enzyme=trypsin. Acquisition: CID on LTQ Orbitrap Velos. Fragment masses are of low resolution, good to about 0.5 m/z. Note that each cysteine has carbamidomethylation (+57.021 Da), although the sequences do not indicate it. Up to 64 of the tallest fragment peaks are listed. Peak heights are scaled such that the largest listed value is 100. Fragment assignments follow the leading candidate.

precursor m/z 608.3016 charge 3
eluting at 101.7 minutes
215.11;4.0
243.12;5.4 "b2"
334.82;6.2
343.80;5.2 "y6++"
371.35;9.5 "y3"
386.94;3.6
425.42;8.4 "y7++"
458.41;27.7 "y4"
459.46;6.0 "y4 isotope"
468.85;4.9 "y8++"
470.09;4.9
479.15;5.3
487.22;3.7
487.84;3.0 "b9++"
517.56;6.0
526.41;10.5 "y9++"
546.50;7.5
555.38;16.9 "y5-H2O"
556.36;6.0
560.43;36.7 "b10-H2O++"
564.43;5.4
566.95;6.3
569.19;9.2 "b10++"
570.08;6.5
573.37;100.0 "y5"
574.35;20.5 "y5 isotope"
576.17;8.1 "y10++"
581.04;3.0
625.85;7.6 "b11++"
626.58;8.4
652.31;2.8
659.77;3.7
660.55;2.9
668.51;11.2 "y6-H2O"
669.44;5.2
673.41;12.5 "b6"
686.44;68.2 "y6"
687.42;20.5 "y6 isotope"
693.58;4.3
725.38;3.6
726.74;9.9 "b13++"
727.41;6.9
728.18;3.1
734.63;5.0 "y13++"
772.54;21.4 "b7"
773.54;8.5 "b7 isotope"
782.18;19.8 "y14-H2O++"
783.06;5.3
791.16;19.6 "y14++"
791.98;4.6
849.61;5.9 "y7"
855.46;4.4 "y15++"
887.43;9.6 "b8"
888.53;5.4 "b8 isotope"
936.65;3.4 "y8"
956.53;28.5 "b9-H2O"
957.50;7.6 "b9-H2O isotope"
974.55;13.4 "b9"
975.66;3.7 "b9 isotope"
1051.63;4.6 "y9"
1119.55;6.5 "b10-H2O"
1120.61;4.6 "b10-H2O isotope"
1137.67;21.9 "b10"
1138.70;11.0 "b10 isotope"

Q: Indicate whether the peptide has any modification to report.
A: None to report.

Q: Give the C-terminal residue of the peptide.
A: R (arginine).

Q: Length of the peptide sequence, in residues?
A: Peptide length = 16 residues.

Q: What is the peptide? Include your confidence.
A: LELMDAVDSYIDSPVR
Match probability: 0.99

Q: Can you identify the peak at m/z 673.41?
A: m/z 673.41 corresponds to b6, i.e. the first 6 residues (LELMDA), charge 1+.

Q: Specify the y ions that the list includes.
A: y3, y4, y5, y6, y7, y8, y9, y10, y13, y14 and y15.